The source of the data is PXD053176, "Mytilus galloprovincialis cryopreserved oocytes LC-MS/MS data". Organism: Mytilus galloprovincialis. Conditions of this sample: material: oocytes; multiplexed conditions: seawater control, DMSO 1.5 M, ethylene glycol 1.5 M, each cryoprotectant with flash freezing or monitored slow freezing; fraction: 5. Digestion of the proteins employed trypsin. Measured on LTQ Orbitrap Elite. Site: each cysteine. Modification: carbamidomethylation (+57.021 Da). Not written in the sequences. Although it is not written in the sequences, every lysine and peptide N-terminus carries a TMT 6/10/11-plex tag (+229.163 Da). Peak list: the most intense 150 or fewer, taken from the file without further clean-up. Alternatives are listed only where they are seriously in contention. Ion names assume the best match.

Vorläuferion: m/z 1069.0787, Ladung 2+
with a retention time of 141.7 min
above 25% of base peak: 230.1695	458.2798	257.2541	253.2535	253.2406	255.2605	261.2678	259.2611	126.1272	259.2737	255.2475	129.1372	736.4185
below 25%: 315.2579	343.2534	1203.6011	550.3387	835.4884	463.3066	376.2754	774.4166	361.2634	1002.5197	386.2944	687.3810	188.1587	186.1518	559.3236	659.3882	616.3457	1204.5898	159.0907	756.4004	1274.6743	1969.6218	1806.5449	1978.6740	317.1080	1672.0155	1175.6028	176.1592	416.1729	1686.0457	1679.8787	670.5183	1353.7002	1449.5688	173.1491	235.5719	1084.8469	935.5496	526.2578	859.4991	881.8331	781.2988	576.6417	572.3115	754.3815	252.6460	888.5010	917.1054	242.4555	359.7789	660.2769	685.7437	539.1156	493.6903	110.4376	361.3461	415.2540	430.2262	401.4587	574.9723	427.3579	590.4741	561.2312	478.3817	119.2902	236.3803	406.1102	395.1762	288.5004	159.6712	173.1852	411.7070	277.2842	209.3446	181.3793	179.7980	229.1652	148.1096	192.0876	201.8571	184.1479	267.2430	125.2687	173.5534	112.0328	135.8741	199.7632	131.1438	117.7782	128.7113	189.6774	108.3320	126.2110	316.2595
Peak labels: 376.2754 -> y1 +K; 463.3066 -> y2 +S; 550.3387 -> y3 +S; 736.4185 -> y4 +W; 835.4884 -> y5 +V; 1679.8787 -> y14; 343.2534 -> b1 +L; 458.2798 -> b2 +N(+0.98); 559.3236 -> b3 +T; 616.3457 -> b4 +G; 687.3810 -> b5 +A; 774.4166 -> b6 +S; 1002.5197 -> b8 +ID; 1203.6011 -> b10 +SN; 756.4004 -> b6-H2O; 315.2579 -> a1; 659.3882 -> a5; 1175.6028 -> a10; 317.1080 -> int. DSN; 416.1729 -> int. DSNV; 159.0907 -> immonium W; 230.1695 -> whole tag; 126.1272 -> tag reporter; 129.1372 -> tag reporter; 131.1438 -> tag reporter; 316.2595 -> a1 isotope
First choice: LN(+0.98)TGASIDSNVVWSSK, 99%
Formula: C88[13C]8H155N21[15N]2O31; Monoisotopic mass: 2136.1468 Da; Error: -1.9 ppm; Share of listed intensity explained: 43%; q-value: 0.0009